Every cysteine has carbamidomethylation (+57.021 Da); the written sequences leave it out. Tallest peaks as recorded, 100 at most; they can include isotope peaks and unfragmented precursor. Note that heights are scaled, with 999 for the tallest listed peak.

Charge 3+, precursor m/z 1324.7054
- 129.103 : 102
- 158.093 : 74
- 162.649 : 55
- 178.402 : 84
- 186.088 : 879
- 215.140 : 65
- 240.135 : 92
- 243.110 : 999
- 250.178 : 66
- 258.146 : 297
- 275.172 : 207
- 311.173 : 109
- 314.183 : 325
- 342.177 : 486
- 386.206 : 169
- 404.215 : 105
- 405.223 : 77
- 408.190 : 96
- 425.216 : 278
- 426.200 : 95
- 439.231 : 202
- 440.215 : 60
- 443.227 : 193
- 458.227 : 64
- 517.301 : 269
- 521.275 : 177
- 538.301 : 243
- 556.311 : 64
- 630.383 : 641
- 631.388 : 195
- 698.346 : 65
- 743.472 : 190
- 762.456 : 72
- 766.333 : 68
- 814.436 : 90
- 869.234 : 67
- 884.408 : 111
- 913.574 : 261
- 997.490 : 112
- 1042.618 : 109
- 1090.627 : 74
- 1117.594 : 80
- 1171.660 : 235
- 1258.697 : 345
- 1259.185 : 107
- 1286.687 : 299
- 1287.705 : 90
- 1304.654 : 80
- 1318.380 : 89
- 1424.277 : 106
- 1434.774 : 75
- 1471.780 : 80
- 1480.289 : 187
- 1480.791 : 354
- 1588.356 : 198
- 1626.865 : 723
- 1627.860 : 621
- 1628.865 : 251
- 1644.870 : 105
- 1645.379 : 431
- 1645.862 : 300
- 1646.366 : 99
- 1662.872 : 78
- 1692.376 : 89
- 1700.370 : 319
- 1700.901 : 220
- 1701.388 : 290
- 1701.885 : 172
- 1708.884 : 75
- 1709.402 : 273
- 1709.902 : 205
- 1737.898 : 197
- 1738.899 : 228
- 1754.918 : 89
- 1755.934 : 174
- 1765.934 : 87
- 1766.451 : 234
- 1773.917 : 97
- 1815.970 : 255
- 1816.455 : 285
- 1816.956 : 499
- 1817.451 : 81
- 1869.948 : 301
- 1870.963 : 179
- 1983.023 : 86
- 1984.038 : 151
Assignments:
  129.10 y1-H2O+
  158.09 a2+
  186.09 b2+
  215.14 int TI
  243.11 b3+
  258.15 y2-NH3+
  275.17 y2+
  314.18 a4+
  342.18 b4+
  386.21 y3-H2O+
  404.22 y3+
  425.22 b5-H2O+
  426.20 b5-NH3+
  443.23 b5+
  458.23 int TIQD
  517.30 y4+
  538.30 b6-H2O+
  556.31 b6+
  630.38 y5+
  631.39 y5+ M+1
  743.47 y6+
  913.57 y8+
  1042.62 y9+
  1171.66 y10+
  1258.70 y23++
  1286.69 y11+
  1471.78 y27-NH3++
  1480.29 y27++
  1480.79 y27++ M+1
  1644.87 y30++
  1662.87 b32-H2O++
  1708.88 y31++
  1737.90 y16-NH3+
  1738.90 y16-NH3+ M+1
  1754.92 y16+
  1755.93 y16+ M+1
  1815.97 y33++
  1869.95 y17+
  1870.96 y17+ M+1
  1983.02 y18+
  1984.04 y18+ M+1
Peptide: NAGVTIQDTLNTLDGILHLIDQPGSVDEEGLILLEQK
Probability: 0.99
Modifications: none
Molecular formula: C173H287N45O61
Precursor mass error: +5.1 ppm
Matched intensity: 56%
Backbone bonds with an ion: 20 of 36
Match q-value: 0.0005
Observed mass: 3971.094 Da
Order not shown by the fragments: N1-A2, D8-L10, N11-D14, G15-L19, Q22-V26, G30-L31, Q36-K37

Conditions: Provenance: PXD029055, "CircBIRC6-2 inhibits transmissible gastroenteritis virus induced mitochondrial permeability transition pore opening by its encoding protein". The origin of the sample is Sus scrofa domesticus. Enzymatic digestion was performed using trypsin. Peptides were fragmented with HCD and the spectra were recorded on Orbitrap Fusion Lumos.